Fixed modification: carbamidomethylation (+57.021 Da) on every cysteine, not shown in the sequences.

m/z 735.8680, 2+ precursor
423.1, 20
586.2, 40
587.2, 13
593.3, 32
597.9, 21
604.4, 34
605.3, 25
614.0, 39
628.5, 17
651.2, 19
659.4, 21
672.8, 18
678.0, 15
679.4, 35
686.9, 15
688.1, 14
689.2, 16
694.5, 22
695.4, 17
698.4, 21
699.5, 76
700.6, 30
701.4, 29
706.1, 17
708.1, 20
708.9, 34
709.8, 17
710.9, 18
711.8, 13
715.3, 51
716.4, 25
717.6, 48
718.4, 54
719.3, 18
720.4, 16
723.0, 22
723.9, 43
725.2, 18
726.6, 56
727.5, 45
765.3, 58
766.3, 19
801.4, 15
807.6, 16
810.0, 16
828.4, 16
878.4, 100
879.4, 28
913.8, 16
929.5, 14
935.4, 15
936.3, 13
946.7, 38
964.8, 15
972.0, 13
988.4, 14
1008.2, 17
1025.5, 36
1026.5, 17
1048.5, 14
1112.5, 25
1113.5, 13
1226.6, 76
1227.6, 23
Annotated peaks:
423.1,y3
651.2,y5
765.3,y6
878.4,y7
1025.5,y8
1112.5,y9
1226.6,y10
614.0,y10++
679.4,y11++
593.3,b5
935.4,b8
1048.5,b9
726.6,precursor-H2O++
766.3,y6 13C
879.4,y7 13C
1026.5,y8 13C
1113.5,y9 13C
1227.6,y10 13C
Shortlist:
1) IMNSFINDIFEK (99%)
Elemental formula: C67H103N15O20S; Precursor error: -0.7 ppm; Intensity explained: 36%; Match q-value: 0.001; Observed mass: 1469.721 Da; Cleavage: one end was not made by the enzyme; Stretches of unproven order: F10-K12

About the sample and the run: Digestion enzyme: trypsin. Fragmentation type: CID. Expect fragment mass errors of up to 0.5 m/z.